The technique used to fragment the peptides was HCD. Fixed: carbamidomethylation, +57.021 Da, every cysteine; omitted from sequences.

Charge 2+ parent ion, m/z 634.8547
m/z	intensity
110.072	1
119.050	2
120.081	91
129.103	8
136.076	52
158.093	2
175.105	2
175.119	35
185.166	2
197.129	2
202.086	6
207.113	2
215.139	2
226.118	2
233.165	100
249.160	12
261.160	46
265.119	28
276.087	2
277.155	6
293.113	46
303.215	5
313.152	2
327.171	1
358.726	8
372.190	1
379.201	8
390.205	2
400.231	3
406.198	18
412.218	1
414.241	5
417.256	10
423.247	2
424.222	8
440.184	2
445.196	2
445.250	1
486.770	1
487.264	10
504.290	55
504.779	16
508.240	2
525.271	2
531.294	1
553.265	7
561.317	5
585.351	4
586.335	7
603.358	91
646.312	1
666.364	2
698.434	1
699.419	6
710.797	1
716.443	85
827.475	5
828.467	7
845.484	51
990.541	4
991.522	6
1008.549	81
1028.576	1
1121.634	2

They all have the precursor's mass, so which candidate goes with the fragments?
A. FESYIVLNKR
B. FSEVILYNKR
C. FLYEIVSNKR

Candidate C: FLYEIVSNKR.

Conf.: 0.99
Peak annotations:
mz,ion
175.119,y1
303.215,y2
417.256,y3
504.290,y4
603.358,y5
716.443,y6
358.726,y6^2
845.484,y7
423.247,y7^2
1008.549,y8
504.779,y8^2
1121.634,y9
561.317,y9^2
261.160,b2
424.222,b3
553.265,b4
158.093,y1-NH3
400.231,y3-NH3
487.264,y4-NH3
585.351,y5-H2O
586.335,y5-NH3
698.434,y6-H2O
699.419,y6-NH3
827.475,y7-H2O
828.467,y7-NH3
414.241,y7-H2O^2
990.541,y8-H2O
991.522,y8-NH3
233.165,a2
525.271,a4
249.160,int(LY-CO)
265.119,int(YE-CO)
277.155,int(LY)
293.113,int(YE)
406.198,int(LYE)
120.081,imm. F
136.076,imm. Y